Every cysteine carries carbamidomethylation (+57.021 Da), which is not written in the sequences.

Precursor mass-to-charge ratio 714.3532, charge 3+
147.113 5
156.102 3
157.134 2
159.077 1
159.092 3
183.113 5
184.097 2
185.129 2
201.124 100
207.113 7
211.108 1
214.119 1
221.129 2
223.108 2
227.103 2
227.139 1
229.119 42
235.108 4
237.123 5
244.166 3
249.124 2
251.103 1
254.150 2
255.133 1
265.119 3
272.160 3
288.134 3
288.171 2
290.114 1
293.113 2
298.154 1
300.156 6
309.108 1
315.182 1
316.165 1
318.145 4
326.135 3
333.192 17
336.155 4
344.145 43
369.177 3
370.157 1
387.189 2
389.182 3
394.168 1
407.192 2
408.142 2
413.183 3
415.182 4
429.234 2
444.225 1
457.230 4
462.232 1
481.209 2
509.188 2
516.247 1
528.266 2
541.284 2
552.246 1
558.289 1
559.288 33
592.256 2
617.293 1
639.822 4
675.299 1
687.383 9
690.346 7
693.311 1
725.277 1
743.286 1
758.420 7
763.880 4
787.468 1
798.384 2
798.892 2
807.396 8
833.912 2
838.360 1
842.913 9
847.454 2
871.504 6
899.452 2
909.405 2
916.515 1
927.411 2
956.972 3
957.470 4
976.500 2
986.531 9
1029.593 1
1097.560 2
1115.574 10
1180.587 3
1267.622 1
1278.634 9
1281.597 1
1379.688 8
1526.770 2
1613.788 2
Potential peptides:
- DLDLASFTYEDLAKPEWK (99%)
Chemical formula: C99H145N21O32
Mass error: +0.6 ppm
Bond coverage: 16 of 17
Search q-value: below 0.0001
Protein: Extracellular solute-binding protein, family 1 (Pden_4447, A1BAG7)
Protein positions: 131-148
Protein's organism: Paracoccus denitrificans
Precursor neutral mass: 2140.038 Da
Annotated peaks:
201.124	a2
344.145	b3
229.119	b2
559.288	y4
333.192	y2
1115.574	y9
1278.634	y10
842.913	y14^2
986.531	y8
687.383	y5
807.396	y13^2
1379.688	y11
758.420	y6
207.113	internal SF-CO
690.346	y11^2
300.156	internal DLA
871.504	y7
147.113	y1
237.123	internal TY-CO
235.108	internal SF
639.822	y10^2
763.880	y12^2
957.470	y16^2 isotope
318.145	internal SFT-H2O
336.155	internal SFT
457.230	b4
265.119	internal TY
272.160	internal LAS
326.135	b3-H2O
413.183	internal PEW
956.972	y16^2
159.092	immonium W
408.142	internal YED
407.192	internal ASFT
223.108	y3-NH3^2
249.124	internal FT
227.103	internal PE
528.266	b5
899.452	y15^2
185.129	internal LA
509.188	internal TYED
1097.560	y9-H2O
254.150	internal LAS-H2O
798.892	y13-H2O^2 isotope
221.129	internal FT-CO
833.912	y14-H2O^2
387.189	internal DLAS
429.234	a4
157.134	internal LA-CO
293.113	internal YE
1613.788	y13
798.384	y13-H2O^2
159.077	internal AS
558.289	y9^2
444.225	y3-H2O
462.232	y3
211.108	b2-H2O
316.165	y2-NH3
315.182	y2-H2O
Further peaks fit a co-eluting peptide: AAAALIEGVELTLR [z=2] - b3 214.119, y7 787.468, y8 916.515, y9 1029.593

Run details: Source organism: Paracoccus denitrificans PD1222. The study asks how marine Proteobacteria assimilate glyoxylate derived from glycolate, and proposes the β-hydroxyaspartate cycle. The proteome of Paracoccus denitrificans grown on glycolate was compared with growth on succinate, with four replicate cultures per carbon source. Digestion enzyme: trypsin. Acquired on Q Exactive.